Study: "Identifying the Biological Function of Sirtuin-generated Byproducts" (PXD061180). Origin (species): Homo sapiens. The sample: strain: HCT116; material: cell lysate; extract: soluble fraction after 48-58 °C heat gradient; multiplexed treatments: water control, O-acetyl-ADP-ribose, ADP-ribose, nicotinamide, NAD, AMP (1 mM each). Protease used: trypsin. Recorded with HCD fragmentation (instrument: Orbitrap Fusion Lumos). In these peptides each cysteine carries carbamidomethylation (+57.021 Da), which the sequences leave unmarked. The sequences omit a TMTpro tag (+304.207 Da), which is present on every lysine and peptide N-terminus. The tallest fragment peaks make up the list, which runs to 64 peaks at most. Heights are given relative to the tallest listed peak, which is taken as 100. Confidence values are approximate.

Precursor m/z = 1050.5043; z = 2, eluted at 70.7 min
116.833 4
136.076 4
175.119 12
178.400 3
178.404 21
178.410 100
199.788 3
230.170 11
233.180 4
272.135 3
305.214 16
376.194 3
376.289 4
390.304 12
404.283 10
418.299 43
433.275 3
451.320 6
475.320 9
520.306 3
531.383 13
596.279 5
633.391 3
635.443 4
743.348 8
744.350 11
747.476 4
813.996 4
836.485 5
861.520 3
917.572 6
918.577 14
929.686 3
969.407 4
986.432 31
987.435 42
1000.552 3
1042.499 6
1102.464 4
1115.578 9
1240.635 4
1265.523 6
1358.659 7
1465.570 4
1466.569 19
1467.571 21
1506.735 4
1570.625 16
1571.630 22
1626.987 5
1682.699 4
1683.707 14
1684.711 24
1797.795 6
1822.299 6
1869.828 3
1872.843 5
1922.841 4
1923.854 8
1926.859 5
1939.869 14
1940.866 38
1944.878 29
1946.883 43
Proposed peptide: LISW(+31.99)YDNEFGYSNR [0.90]
Modified residues: dioxidation on W4 | Formula: C89[13C]7H135N21[15N]2O30 | Error: +0.9 ppm | Cleavages seen: 8 of 13 | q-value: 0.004 | Protein: Glyceraldehyde-3-phosphate dehydrogenase (GAPDH, P04406) | Location: 310-323 | Protein's organism: Homo sapiens | Measured neutral mass: 2098.994 Da | Order not shown by the fragments: S3-W4, Y5-D6, N7-E8, G10-Y11, S12-N13
Matched peaks: imm Y at 136.076, y1 at 175.119, y2-NH3 at 272.135, intact tag at 305.214, y3 at 376.194, a1 at 390.304, b1 at 418.299, b2 at 531.383, y5 at 596.279, y6 at 743.348, b4 at 836.485, y8-NH3 at 969.407, y8 at 986.432, y11-NH3 at 1465.570, y13 at 1682.699